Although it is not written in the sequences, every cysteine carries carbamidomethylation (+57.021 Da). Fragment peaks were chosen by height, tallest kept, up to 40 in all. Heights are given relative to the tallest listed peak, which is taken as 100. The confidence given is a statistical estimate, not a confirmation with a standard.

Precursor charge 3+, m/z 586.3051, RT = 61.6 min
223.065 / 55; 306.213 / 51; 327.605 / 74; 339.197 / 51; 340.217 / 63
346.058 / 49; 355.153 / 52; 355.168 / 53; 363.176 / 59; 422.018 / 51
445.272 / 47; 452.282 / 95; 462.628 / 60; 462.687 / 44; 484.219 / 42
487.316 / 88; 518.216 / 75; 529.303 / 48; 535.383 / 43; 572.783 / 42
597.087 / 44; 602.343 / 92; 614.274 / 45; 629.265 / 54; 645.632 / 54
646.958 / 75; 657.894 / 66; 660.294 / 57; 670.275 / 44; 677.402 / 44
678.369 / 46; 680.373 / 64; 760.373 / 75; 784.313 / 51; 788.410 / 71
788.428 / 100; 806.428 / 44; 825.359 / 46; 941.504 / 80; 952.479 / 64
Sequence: LPLQPQEYWDVIQK - 90%
Modifications: none; Intensity explained: 30%; Observed mass: 1755.893 Da; Order taken from the database: L1-Q4, P5-Q6, V11-K14
Peaks accounted for:
223.065 / 55 "n/a"; 306.213 / 51 "b(3)-H2O"; 327.605 / 74 "n/a"; 339.197 / 51 "int(PLQ)"; 340.217 / 63 "n/a"
346.058 / 49 "n/a"; 355.153 / 52 "n/a"; 355.168 / 53 "n/a"; 363.176 / 59 "n/a"; 422.018 / 51 "n/a"
445.272 / 47 "n/a"; 452.282 / 95 "b(4)"; 462.628 / 60 "n/a"; 462.687 / 44 "n/a"; 484.219 / 42 "n/a"
487.316 / 88 "y(4)"; 518.216 / 75 "int(PQEY)"; 529.303 / 48 "n/a"; 535.383 / 43 "n/a"; 572.783 / 42 "n/a"
597.087 / 44 "n/a"; 602.343 / 92 "y(5)"; 614.274 / 45 "n/a"; 629.265 / 54 "n/a"; 645.632 / 54 "n/a"
646.958 / 75 "n/a"; 657.894 / 66 "n/a"; 660.294 / 57 "n/a"; 670.275 / 44 "n/a"; 677.402 / 44 "b(6)"
678.369 / 46 "n/a"; 680.373 / 64 "n/a"; 760.373 / 75 "n/a"; 784.313 / 51 "n/a"; 788.410 / 71 "n/a"
788.428 / 100 "y(6)"; 806.428 / 44 "b(7)"; 825.359 / 46 "n/a"; 941.504 / 80 "n/a"; 952.479 / 64 "b(8)-NH3"

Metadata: The sample: organism: Macaca fascicularis; material: sperm. Digestion protease: trypsin. Recorded on timsTOF Pro.